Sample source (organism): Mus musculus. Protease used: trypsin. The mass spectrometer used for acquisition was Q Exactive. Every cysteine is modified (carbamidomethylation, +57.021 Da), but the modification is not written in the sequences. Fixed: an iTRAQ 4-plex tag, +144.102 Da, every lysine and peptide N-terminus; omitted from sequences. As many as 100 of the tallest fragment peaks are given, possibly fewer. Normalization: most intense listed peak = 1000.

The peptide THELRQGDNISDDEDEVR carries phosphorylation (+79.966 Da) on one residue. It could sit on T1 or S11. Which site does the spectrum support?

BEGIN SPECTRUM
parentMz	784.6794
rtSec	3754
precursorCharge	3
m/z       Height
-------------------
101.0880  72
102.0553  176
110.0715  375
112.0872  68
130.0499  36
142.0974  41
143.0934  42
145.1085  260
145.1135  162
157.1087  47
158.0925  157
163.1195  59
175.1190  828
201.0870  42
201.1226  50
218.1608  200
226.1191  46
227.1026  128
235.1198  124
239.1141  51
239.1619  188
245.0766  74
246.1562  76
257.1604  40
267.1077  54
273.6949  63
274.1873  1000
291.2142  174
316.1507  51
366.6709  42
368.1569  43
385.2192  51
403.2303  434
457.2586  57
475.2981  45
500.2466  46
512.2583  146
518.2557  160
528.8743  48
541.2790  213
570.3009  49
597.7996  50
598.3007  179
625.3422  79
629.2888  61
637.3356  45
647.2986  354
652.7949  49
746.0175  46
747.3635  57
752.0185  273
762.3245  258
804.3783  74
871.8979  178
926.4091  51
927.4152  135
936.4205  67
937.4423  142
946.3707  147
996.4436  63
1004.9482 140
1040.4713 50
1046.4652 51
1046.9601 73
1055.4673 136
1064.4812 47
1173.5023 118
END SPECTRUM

The site of modification is S11; the peptide is THELRQGDNIS(+79.97)DDEDEVR. Checked against b3 at 512.2583, b8++ at 541.2790 and b9++ at 598.3007: S11 fits, no fit for T1.

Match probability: 0.99
Fragment annotation:
- imm. E, 102.06
- imm. H, 110.07
- imm. R-NH3, 112.09
- intact tag, 145.11
- y1-H2O, 157.11
- y1-NH3, 158.09
- y1, 175.12
- a1, 218.16
- HE-CO internal, 239.11
- DE internal, 245.08
- b1, 246.16
- y2-NH3, 257.16
- HE internal, 267.11
- y2, 274.19
- y3-H2O, 385.22
- y3, 403.23
- y4-H2O, 500.25
- b3, 512.26
- y4, 518.26
- b8++, 541.28
- b9++, 598.30
- b4, 625.34
- y5-H2O, 629.29
- y5, 647.30
- p-H3PO4+++, 752.02
- y6, 762.32
- b13-H3PO4++, 804.38
- y15-H3PO4++, 871.90
- b15-H3PO4++, 926.41
- y16-H3PO4++, 936.42
- y8-H3PO4, 946.37
- y17-H3PO4++, 1004.95
- b17-H3PO4++, 1040.47
- y10-H3PO4, 1173.50